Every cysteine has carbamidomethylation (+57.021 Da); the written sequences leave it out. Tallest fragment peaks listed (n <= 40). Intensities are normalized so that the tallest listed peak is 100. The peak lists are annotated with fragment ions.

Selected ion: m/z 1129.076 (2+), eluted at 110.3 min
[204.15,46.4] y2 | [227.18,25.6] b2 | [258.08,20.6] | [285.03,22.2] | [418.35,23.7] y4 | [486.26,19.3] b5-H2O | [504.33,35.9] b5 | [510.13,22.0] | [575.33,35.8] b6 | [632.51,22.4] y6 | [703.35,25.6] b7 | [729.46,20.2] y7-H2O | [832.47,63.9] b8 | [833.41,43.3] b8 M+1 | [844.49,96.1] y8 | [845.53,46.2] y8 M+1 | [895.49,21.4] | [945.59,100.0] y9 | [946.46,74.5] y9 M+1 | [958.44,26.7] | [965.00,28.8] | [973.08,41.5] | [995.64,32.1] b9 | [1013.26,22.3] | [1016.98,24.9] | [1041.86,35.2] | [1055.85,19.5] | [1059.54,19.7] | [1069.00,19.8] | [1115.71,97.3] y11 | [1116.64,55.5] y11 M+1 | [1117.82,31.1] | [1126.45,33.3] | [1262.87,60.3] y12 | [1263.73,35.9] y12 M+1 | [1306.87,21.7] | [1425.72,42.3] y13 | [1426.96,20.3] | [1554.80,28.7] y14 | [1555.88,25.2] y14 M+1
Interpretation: (+42.01)-LAYGGAQEYFGITPDLTTLGK
Certainty: moderate, 80%
Measured neutral mass: 2256.137 Da

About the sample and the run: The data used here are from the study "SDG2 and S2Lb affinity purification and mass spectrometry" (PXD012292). The sample is from Arabidopsis thaliana. The sample: material: seedlings; time: 10 days old. Proteolysis was carried out with trypsin. MS instrument: Orbitrap Fusion. The fragment scans are low resolution (about ±0.5 m/z).